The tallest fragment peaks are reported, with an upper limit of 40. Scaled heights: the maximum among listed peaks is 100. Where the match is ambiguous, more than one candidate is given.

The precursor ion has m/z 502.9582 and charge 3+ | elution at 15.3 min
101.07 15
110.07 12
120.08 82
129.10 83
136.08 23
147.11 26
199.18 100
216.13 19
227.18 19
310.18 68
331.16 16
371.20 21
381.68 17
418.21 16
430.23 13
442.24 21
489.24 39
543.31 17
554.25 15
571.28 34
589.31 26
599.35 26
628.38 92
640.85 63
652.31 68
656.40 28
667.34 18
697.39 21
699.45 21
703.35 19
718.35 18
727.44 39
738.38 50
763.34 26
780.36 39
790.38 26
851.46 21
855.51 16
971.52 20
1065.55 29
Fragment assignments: 147.11 (y1 +K) | 310.18 (y2 +Y) | 667.34 (y5 +NKD) | 738.38 (y6 +A) | 851.46 (y7 +I) | 1065.55 (y9 +DV) | 640.85 (y11(2+) +SK) | 697.39 (y12(2+) +I) | 227.18 (b2 +LI) | 656.40 (b6) | 599.35 (b11(2+)) | 129.10 (y1-18) | 199.18 (a2) | 331.16 (int(SKD)) | 430.23 (int(SKDV)) | 136.08 (imm(Y))
Putative peptide: LISKDVIANKDYK
Chance of being right: 99%
Modifications: none
Theoretical neutral mass: 1505.8453 Da
Precursor mass error: +4.9 ppm
Explained intensity: 46%
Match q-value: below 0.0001
Source protein: KDPG and KHG aldolase (Celly_2364, F0RGX8)
Organism: Cellulophaga lytica
Order taken from the database: S3-K4, D5-V6, N9-D11
Apparently also in the isolation window: RIVTTGVQYANER, charge 3, m/z 502.94; its peaks: 418.21 (y3) | 489.24 (y4) | 628.38 (b6) | 652.31 (y5) | 727.44 (b7) | 780.36 (y6) | 855.51 (b8)

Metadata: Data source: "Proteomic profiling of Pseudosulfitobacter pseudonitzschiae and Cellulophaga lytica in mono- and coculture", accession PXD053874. Species listed for the study: Cellulophaga lytica and Pseudosulfitobacter pseudonitzschiae. Recorded for this sample: material: cells from agar colonies; medium: RMAR agar (1.2% agar). The protein sample was treated with trypsin for digestion. MS instrument: Orbitrap Exploris 480 | fragmentation: HCD.